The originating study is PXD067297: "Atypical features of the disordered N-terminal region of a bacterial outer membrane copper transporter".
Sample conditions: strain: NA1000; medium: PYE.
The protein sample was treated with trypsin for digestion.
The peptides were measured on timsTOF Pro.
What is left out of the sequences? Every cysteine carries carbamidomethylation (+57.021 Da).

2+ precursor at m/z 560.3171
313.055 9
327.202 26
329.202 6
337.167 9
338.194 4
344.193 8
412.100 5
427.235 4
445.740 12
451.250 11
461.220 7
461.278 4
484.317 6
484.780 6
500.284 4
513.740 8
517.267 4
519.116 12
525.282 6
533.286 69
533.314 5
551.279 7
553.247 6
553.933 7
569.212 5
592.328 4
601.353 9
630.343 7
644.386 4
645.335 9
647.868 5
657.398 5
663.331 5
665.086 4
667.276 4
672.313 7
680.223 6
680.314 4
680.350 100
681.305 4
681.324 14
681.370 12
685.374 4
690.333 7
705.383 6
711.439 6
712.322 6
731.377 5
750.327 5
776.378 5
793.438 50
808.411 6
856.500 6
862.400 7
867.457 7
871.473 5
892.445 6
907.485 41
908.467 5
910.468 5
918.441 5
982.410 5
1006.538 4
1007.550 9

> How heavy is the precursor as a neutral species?
M = (m/z − 1.00728) × 2 = 1118.620 Da.

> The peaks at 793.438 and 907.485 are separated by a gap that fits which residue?
With a residue mass of 114.043, asparagine (N) matches the gap of 114.047.

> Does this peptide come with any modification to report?
No, nothing to report.

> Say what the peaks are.
y5 (533.286), y6 (680.350), y7 (793.438), y8 (907.485), y9 (1006.538), b3 (327.202), b6 (644.386), y6-NH3 (663.331), y8-NH3++ (445.740)

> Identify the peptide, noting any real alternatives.
1. LVNIFGGIMR, probability 99%

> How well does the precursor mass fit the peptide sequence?
Theory gives m/z 560.3208; the error is then -6.6 ppm.

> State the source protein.
Succinate--CoA ligase [ADP-forming] subunit beta (sucC, B8GYZ1), residues 325 to 334.